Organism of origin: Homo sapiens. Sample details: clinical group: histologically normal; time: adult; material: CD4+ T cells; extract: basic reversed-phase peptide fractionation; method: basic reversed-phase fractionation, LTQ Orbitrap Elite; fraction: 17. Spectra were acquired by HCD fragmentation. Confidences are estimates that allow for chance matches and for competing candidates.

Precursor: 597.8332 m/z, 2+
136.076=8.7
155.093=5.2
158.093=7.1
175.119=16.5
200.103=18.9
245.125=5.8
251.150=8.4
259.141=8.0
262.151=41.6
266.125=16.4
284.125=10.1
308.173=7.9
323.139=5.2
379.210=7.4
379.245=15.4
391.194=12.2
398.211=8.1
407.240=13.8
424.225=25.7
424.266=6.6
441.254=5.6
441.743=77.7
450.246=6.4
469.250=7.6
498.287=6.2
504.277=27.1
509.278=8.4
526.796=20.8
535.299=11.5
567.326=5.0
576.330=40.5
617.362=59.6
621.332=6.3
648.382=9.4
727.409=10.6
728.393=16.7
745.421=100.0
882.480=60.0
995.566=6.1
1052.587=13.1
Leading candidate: (+43.01)-VGLHQLLESR
Estimated probability: 99%
Other contenders: -
Modifications: carbamylation on the N-terminus
Precursor error: +0.1 ppm
Share of listed intensity explained: 73%
Cleavages seen: 9 of 9
Source protein: Translocon-associated protein subunit alpha (SSR1, P43307)
Organism: Homo sapiens
Measured neutral mass: 1193.652 Da
Identified fragments: 745.421: y6+, 441.743: y7++, 882.480: y7+, 617.362: y5+, 262.151: y2+, 504.277: y4+, 526.796: y9++, 200.103: b2+, 728.393: y6-NH3+, 175.119: y1+, 266.125: internal HQ, 1052.587: y9+, 391.194: y3+, 727.409: y6-H2O+, 251.150: internal LH, 308.173: internal GLH, 379.210: internal LHQ, 158.093: y1-NH3+, 450.246: b4+, 498.287: y8++, 995.566: y8+, 245.125: y2-NH3+